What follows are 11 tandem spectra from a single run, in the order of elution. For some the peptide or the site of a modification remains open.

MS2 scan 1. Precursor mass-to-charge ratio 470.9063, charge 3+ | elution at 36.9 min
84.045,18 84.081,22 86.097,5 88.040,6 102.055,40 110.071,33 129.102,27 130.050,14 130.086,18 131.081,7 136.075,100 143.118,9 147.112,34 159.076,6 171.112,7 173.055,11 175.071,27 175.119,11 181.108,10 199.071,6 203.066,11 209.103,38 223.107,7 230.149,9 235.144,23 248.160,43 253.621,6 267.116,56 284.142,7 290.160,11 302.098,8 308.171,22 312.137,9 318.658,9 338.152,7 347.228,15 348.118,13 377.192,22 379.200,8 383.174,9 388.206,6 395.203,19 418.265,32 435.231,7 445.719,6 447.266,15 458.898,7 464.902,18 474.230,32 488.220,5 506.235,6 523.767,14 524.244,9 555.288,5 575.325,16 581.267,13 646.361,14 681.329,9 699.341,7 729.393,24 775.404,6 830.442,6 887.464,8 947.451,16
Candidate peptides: {"NSSSRSGITGTTNK picked at isotope +1": "50%"}
Fragment ions: y1 147.112; b10^2+ 474.230; y1-H2O 129.102; imm K-NH3 84.081; y1-NH3 130.086; b10 947.451; y2^2+ 131.081; b9^2+ 445.719; imm L/I 86.097

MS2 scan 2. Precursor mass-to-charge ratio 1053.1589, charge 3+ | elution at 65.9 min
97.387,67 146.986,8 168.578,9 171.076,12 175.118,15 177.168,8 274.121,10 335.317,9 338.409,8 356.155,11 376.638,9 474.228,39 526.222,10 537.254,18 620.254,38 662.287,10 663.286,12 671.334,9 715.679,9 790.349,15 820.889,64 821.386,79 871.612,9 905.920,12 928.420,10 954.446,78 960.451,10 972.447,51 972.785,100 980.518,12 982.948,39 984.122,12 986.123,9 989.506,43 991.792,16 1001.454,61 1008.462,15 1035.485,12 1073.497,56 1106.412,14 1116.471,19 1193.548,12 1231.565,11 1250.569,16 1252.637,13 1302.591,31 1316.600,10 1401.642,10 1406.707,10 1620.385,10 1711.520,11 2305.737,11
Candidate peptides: {"GGAGP[+15.9949]P[+15.9949]GPEGGKGAAGPP[+15.9949]GPP[+15.9949]GAAGTP[+15.9949]GLQGMP[+15.9949]GER": "35%"}
Fragment ions: y17^2+ isotope 821.386; y20^2+ 954.446; y17^2+ 820.889; y10 1073.497; y4 474.228; y21^2+ 982.948; y13 1302.591; y10^2+ 537.254; b16 1250.569; y1 175.118; y7 790.349; y19^2+ 905.920; int. GP[+15.9949] 171.076; b15 1193.548; y12 1231.565; b5 356.155; y31^2+ 1401.642; y9 960.451; b7 526.222; y29^2+ 1316.600; b23^2+ 928.420; y6 662.287

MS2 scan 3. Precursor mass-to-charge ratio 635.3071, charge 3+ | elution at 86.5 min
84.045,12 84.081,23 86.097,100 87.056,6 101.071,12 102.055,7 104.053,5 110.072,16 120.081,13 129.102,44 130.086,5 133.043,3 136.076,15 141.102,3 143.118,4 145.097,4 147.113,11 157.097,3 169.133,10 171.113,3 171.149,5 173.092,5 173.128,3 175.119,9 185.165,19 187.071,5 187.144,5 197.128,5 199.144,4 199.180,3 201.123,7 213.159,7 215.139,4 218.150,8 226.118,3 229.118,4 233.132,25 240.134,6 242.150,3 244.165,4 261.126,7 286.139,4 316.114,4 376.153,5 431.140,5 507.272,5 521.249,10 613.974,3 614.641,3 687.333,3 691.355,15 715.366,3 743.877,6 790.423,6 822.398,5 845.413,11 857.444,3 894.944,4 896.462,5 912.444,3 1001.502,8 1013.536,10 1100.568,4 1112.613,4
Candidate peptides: {"M[+15.9949]LDAEDIVNTARPDEKA": "75%"}
Fragment ions: imm L/I 86.097; a2 233.132; imm K-NH3 84.081; imm E-H2O 84.045; y9 1001.502; y2 218.150; imm E 102.055; y2-NH3 201.123; b2 261.126; imm N 87.056; b2-CH4SO 197.128; b3 376.153; int. DAED 431.140; y15^2+ 822.398; imm M 104.053; y10 1100.568; int. DAE 316.114; precursor-CH4SO^3+ 613.974; y6 715.366

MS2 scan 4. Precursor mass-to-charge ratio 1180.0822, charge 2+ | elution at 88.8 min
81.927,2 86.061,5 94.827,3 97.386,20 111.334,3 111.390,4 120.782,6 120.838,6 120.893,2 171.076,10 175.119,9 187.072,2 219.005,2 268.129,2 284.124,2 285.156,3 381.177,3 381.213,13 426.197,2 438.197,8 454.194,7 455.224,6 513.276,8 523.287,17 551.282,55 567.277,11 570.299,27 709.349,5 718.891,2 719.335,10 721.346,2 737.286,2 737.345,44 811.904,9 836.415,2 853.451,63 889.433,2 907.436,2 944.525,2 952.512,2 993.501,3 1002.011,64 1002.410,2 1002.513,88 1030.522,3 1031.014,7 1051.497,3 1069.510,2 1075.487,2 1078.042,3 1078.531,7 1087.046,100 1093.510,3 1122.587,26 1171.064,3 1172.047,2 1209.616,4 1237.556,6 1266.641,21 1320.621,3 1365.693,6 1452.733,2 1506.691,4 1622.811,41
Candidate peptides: {"GEP[+15.9949]GPP[+15.9949]GLP[+15.9949]GSVGSP[+15.9949]GVP[+15.9949]GIGPP[+15.9949]GAR": "70%"}
Fragment ions: y24^2+ 1087.046; y22^2+ isotope 1002.513; y22^2+ 1002.011; y9 853.451; int. P[+15.9949]GPP[+15.9949]GL 551.282; b8 737.345; y18 1622.811; y6 570.299; y12 1122.587; y14 1266.641; int. PP[+15.9949]GL 381.213; b8-H2O 719.335; int. P[+15.9949]G 171.076; y1 175.119; y18^2+ 811.904; y5 513.276; int. P[+15.9949]GPP[+15.9949]G 438.197; y24-NH3^2+ 1078.531; b5 454.194; b14 1237.556; y15 1365.693; a8 709.349; b17 1506.691; y13 1209.616; y24-H2O^2+ 1078.042; y23^2+ 1030.522; y22-NH3^2+ 993.501; b12 1093.510; precursor-H2O^2+ 1171.064; int. P[+15.9949]GPP[+15.9949] 381.177; y9-NH3 836.415; y16 1452.733; b2 187.072; y10 952.512; a5 426.197; int. P[+15.9949]GP 268.129

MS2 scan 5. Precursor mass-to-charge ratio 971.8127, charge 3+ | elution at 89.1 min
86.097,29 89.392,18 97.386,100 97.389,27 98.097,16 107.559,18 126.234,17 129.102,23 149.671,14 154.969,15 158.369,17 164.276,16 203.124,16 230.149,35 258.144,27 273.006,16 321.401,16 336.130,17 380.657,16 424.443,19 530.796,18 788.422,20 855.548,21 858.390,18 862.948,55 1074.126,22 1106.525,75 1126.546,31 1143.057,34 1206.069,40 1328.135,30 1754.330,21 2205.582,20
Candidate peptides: {"KEYVEPELHIN[+0.9840]DLWRVWQWDEK": "20%", "KEYVEPELHINDLWRVWQWDEK picked at isotope +1": "15%"}
Deamidation and a 13C precursor both add about 1 Da.
Fragment ions for the leading candidate: a2 230.149; imm L/I 86.097; b2 258.144; y1-H2O 129.102; b7-NH3 858.390

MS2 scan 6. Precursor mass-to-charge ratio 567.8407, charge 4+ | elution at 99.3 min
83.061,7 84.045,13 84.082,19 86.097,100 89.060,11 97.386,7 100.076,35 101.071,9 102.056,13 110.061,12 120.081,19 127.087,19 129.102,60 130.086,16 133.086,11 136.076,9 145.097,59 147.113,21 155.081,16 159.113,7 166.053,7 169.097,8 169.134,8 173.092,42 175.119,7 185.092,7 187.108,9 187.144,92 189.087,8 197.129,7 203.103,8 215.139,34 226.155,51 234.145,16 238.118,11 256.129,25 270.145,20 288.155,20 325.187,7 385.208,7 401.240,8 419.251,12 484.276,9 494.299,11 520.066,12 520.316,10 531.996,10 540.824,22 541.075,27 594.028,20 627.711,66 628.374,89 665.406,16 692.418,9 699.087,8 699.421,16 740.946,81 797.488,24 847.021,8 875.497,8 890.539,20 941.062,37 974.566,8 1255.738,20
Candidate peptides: {"ATTITSVLPKPALVASRVEVSK picked at isotope +1": "99%"}
Fragment ions: imm L/I 86.097; int. TI-CO 187.144; y12^2+ 628.374; y14^2+ 740.946; y18^3+ 627.711; y1-H2O 129.102; a2 145.097; int. PK 226.155; b2 173.092; y18^2+ 941.062; int. TI 215.139; b3-H2O 256.129; y15^2+ 797.488; y1 147.113; y12 1255.738; y17^2+ 890.539; int. TSV-H2O 270.145; y17^3+ 594.028; int. TSV 288.155; imm K-NH3 84.082; y2 234.145; y6-H2O 699.421; y19^3+ 665.406; b2-H2O 155.081; y1-NH3 130.086; imm E 102.056; imm E-H2O 84.045; y12^3+ 419.251; y14^3+ 494.299; y15^3+ 531.996; y13^2+ 692.418; int. SV 187.108; y20^3+ 699.087; y9 974.566; int. TS 189.087; y8 875.497; y16^2+ 847.021; int. ITSV 401.240; int. TT 203.103; int. PA 169.097; int. TT-H2O 185.092; int. SV-CO 159.113; int. TI-H2O 197.129

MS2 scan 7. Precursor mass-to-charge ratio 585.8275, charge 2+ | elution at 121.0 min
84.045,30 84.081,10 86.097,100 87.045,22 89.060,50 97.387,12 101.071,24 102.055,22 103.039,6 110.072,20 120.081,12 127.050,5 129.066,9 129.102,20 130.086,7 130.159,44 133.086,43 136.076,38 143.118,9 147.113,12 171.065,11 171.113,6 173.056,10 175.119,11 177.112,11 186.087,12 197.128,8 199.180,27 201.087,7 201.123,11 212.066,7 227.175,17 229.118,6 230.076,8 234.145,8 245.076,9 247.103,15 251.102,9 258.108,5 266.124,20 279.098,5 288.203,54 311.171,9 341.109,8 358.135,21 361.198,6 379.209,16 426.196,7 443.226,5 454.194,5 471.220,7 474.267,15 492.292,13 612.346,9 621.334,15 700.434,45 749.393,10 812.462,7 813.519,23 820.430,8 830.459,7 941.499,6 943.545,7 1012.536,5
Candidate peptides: {"N[+0.9840]GGQILIADLR": "99%"}
Fragment ions: imm L/I 86.097; y2 288.203; y6 700.434; imm Q-NH3 84.045; imm Q 101.071; y7 813.519; b4 358.135; y4 474.267; y1 175.119; b2 173.056; b4-NH3 341.109; b3 230.076; b3-H2O 212.066; b5 471.220; a5 443.226; b5-NH3 454.194

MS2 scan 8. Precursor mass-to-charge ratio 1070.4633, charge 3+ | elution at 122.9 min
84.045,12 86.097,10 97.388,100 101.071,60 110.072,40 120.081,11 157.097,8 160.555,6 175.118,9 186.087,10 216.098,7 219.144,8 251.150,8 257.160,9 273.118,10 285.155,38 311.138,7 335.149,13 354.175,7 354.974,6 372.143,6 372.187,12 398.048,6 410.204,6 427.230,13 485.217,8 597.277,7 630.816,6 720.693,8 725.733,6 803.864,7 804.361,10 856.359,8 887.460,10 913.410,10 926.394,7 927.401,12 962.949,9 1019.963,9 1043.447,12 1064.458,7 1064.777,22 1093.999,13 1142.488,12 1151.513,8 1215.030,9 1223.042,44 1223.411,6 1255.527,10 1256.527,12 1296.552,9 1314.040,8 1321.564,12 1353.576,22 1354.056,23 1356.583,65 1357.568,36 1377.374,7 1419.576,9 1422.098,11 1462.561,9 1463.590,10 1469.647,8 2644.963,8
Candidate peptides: {"VGQSMNM[+15.9949]GSDFDVFAHITNN[+0.9840]TAEEYVC[+57.0215]R": "30%", "VGQSMNM[+15.9949]GSDFDVFAHITNNTAEEYVC[+57.0215]R picked at isotope +1": "30%", "VGQSMNM[+15.9949]GSDFDVFAHITN[+0.9840]NTAEEYVC[+57.0215]R": "15%", "VGQSMN[+0.9840]M[+15.9949]GSDFDVFAHITNNTAEEYVC[+57.0215]R": "5%"}
Fragment ions for the leading candidate: imm Q 101.071; imm H 110.072; b3 285.155; y11 1357.568; y23^2+ 1354.056; precursor-NH3^3+ 1064.777; y2 335.149; y18^2+ 1093.999; imm E-H2O 84.045; y10 1256.527; y9 1142.488; b4 372.187; imm F 120.081; y15^2+ 913.410; int. GQS 273.118; imm L/I 86.097; y13^2+ 804.361; a3 257.160; y1 175.118; y24^2+ 1419.576; y21-NH3^2+ 1215.030; y16^2+ 962.949; b5-H2O 485.217; b2 157.097; y19^2+ 1151.513; y7 926.394; b4-H2O 354.175; y4 597.277; precursor-H2O^3+ 1064.458

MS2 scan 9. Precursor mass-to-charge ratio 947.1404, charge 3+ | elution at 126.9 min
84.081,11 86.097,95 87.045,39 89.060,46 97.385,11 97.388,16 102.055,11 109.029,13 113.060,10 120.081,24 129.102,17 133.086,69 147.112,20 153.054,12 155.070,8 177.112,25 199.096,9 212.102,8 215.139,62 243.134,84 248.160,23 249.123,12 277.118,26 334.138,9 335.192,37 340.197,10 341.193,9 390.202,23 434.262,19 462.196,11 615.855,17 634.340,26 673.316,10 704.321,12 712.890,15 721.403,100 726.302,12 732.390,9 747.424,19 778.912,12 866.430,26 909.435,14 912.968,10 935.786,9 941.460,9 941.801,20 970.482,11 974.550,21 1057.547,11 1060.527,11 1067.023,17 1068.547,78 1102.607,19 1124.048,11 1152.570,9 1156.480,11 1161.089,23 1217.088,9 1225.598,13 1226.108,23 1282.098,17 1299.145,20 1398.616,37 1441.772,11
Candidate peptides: {"IEFEGQPVDFVDPNKQNLIAEVSTK and a sodium ion in place of a proton (+21.982 Da), position not fixed by the fragments": "90%"}
Fragment ions: y13^2+ 721.403; imm L/I 86.097; b2 243.134; y19^2+ 1068.547; a2 215.139; b12 1398.616; y3 335.192; y6 634.340; y23^3+ 866.430; int. EF 277.118; imm F 120.081; b3 390.202; y21^2+ 1161.089; y2 248.160; y9 974.550; precursor-NH3^3+ isotope 941.801; y23^2+ 1299.145; y1 147.112; y4 434.262; y10 1102.607; y7 747.424; y1-H2O 129.102; y11^2+ 615.855; y13-NH3^2+ 712.890; b6 704.321; y14^2+ 778.912; int. EF-CO 249.123; y17^2+ 970.482; imm E 102.055; imm K-NH3 84.081; int. FEGQ 462.196; int. PNK 340.197; y22-NH3^2+ 1217.088; y21-NH3^2+ 1152.570; int. FEG 334.138; precursor-NH3^3+ 941.460; int. PN 212.102

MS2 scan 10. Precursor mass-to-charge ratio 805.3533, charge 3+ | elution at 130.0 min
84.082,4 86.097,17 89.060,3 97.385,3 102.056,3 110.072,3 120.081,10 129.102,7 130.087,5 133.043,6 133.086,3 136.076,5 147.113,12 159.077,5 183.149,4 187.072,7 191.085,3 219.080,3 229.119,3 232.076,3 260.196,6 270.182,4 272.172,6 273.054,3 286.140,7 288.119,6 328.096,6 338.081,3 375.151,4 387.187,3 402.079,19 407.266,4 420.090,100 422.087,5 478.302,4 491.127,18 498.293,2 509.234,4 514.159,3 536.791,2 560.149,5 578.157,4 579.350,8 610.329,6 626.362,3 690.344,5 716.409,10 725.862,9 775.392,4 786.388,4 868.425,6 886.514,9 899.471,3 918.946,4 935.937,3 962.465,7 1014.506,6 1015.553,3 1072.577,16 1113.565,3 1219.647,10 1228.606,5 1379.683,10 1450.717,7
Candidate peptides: {"C[+39.9949]EM[+15.9949]ASTGEVAC[+57.0215]FGEGIHTAFLK": "75%"}
Fragment ions: b3 420.090; b3-H2O 402.079; b4 491.127; imm L/I 86.097; y10 1072.577; y1 147.113; imm F 120.081; y6 716.409; y12 1379.683; y11 1219.647; y13^2+ 725.862; y8 886.514; y5 579.350; y13 1450.717; int. GE 187.072; y18^2+ 962.465; int. GEV 286.140; y1-H2O 129.102; y2 260.196; imm C(cam) 133.043; y16^2+ 868.425; int. TGE 288.119; y11^2+ 610.329; b5-H2O 560.149; y12^2+ 690.344; int. AS 159.077; y1-NH3 130.087; y14^2+ 775.392; y17^2+ 918.946; b5 578.157; y4 478.302; int. STGE 375.151; y3 407.266; imm K-NH3 84.082; int. M[+15.9949]A 219.080; imm E 102.056; int. TGEV 387.187; int. AC[+57.0215] 232.076; imm H 110.072; b5-CH4SO 514.159; b2 273.054; int. EV 229.119; int. M[+15.9949]A-CO 191.085; y9 1015.553; y10^2+ 536.791

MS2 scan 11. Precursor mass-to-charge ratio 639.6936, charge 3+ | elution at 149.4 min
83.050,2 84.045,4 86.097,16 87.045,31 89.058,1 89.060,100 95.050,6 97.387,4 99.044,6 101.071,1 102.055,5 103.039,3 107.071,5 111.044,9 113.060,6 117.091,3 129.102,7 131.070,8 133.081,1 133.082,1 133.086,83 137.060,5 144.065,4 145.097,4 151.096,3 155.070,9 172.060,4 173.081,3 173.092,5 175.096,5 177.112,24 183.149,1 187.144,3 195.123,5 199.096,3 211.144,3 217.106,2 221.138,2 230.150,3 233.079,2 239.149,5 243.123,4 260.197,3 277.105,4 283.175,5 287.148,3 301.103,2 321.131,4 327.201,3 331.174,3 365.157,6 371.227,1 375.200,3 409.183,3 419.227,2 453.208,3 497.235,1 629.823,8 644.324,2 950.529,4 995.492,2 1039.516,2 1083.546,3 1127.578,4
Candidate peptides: {"TAVDSGIPLLTNFQVTKL": "40%"}
Fragment ions: imm L/I 86.097; b2 173.092; imm Q-NH3 84.045; a2 145.097; y8 950.529; y2 260.197; b7 644.324; imm Q 101.071

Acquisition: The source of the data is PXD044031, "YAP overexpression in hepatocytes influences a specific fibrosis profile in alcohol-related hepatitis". Source organism: Homo sapiens. Liver homogenised in RIPA buffer; soluble supernatant and insoluble pellet (re-extracted in RIPA) fractions; eFASP trypsin digestion; LC-MS/MS on Q Exactive Plus; MaxQuant label-free quantification. Experimental condition: material: liver tissue; extract: insoluble fraction (RIPA pellet re-extraction). For digestion, trypsin was used. Instrument and fragmentation method: Q Exactive Plus, HCD.